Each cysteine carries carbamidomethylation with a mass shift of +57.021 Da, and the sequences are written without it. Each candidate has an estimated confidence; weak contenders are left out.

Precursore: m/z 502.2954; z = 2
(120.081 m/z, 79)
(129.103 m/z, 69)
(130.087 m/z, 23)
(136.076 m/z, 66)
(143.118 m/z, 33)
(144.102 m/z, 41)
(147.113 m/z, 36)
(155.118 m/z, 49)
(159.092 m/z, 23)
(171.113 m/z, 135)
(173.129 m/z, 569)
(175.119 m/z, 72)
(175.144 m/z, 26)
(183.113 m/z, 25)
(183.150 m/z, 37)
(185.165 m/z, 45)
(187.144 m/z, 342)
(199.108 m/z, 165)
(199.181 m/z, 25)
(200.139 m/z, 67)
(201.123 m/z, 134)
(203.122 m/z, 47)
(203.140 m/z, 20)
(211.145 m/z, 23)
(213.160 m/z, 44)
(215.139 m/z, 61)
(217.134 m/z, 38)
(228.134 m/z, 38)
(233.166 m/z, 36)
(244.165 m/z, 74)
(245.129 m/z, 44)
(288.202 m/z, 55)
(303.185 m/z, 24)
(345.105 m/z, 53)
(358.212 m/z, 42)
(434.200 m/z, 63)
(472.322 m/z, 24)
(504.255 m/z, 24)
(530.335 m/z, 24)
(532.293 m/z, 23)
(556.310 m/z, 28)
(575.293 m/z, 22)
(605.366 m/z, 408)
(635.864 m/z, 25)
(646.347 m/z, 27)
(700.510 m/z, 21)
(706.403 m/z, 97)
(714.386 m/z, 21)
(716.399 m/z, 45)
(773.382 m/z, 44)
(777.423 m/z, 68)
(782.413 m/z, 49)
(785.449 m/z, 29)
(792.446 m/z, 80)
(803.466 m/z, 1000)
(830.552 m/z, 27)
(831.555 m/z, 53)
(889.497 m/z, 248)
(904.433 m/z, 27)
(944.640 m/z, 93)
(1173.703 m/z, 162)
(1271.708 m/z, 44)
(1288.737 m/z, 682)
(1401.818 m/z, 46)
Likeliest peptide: SIPTPFLTK (confidence 95%)
Elemental formula: C48H78N10O13; Mass error: +1.3 ppm; Bonds covered: 3 of 8; Measured neutral mass: 1002.576 Da
What each peak is:
mz,ion
120.081,immonium F
129.103,y1-H2O
130.087,y1-NH3
147.113,y1
173.129,a2
183.113,b2-H2O
201.123,b2
303.185,y5++
358.212,internal PFL
556.310,internal PTPFL
605.366,y5
785.449,y7-H2O
803.466,y7

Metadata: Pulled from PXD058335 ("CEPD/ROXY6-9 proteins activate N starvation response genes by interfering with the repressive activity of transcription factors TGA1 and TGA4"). The sample was sourced from Arabidopsis thaliana. Sample conditions: strain: Col-0; material: root; treatment: biotin 150 µM, 1 h; extract: streptavidin pull-down of biotinylated proteins. For digestion, trypsin was used. Acquired on Q Exactive HF. Multiply charged fragments may be listed at their singly charged m/z, since the data were charge-deconvoluted.